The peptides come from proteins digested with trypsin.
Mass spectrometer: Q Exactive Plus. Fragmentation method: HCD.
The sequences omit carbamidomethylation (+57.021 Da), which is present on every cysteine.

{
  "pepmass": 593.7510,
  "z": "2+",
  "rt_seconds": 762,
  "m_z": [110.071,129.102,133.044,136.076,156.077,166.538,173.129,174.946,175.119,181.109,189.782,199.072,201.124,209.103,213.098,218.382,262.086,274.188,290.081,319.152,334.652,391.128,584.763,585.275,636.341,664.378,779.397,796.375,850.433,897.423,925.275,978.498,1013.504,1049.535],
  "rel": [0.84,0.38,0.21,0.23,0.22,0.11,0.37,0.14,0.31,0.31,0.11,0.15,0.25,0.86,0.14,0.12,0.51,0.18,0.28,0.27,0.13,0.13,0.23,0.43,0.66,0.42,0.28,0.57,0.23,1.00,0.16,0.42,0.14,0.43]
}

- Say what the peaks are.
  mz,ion
133.044,a1+
175.119,y1+
262.086,a2+
274.188,y2+
290.081,b2+
391.128,b3+
636.341,y6+
796.375,y7+
897.423,y8+

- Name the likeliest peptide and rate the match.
  CETCGASFVR (0.99)

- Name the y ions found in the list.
  y1, y2, y6, y7 and y8.

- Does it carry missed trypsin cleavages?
  No missed sites.

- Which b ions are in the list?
  b2 and b3.